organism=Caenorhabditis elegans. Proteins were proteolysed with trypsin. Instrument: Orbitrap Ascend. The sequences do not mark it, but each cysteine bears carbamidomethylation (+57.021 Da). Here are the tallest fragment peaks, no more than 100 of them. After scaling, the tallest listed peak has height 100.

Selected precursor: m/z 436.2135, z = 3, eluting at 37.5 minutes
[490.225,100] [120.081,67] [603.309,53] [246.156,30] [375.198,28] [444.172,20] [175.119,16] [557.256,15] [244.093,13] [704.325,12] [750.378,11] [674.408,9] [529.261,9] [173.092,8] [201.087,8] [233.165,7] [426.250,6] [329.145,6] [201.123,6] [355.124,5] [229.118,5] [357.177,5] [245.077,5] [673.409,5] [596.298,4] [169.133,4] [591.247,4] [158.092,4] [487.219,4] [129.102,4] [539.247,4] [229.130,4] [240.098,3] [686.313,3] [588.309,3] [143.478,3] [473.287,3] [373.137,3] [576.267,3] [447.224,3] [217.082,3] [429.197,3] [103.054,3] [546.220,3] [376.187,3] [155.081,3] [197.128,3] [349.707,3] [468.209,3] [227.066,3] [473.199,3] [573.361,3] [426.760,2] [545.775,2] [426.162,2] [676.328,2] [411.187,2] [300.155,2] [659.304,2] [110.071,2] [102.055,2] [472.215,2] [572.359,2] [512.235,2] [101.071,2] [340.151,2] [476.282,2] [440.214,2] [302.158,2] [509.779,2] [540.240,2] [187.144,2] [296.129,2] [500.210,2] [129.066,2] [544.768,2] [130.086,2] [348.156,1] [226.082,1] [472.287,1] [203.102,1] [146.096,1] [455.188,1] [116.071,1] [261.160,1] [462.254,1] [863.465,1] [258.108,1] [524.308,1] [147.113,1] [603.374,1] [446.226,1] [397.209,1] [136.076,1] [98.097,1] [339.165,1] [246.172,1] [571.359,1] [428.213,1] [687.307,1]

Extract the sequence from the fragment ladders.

The precursor appears at m/z 436.2135 with charge 3+; its neutral mass is 1305.619 Da.

y series, C-terminal residue first, counted from water plus a proton (19.018):
y1 175.119: +156.101 = R
y2 246.156: +71.037 = A
y3 375.198: +129.042 = E
y4 490.225: +115.027 = D
y5 603.309: +113.084 = L/I
y6 750.378: +147.069 = F
y7 863.465: +113.087 = L/I
The whole peptide (MH+) lies 443.16 above the last y ion, matching an unread stretch

Reading the b ions from the N-terminus, with a proton (1.007) as the start:
b2 201.087: +200.080 = a gap that could be A + E
b3 329.145: +128.058 = Q
b4 444.172: +115.027 = D
b5 557.256: +113.084 = L/I
b6 704.325: +147.069 = F

So far the sequence reads [200.080 Da]QDLFLDEAR, with masses in place of the unread parts. L stands for leucine or isoleucine, which have the same mass.

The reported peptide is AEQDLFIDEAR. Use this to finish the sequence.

The gap of 200.080 is AE, calculated 200.080.
The whole peptide comes to 1305.620 Da, against 1305.619 measured.

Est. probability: 0.99
Peak identities: y1 175.119, y2 246.156, y3 375.198, y4 490.225, y5 603.309, y5 2+ 302.158, y6 750.378, y7 863.465, b2 201.087, b3 329.145, b4 444.172, b5 557.256, b6 704.325, y1-NH3 158.092, y2-NH3 229.130, y4-H2O 472.215, y4-NH3 473.199, y9-H2O 2+ 544.768, b4-H2O 426.162, b5-H2O 539.247, b6-H2O 686.313, a2 173.092, a5 529.261, a6 676.328, internal-DL-CO 201.123, internal-DE-CO 217.082, internal-DE-H2O 227.066, internal-DL 229.118, internal-LF-CO 233.165, internal-EQ-H2O 240.098, internal-QD 244.093, internal-DE 245.077, internal-EQ 258.108, internal-LF 261.160, internal-EQD-H2O 355.124, internal-QDL 357.177, internal-EQD 373.137, internal-DLF 376.187, internal-IDEA 429.197, imm. Q 101.071, imm. E 102.055, imm. F 120.081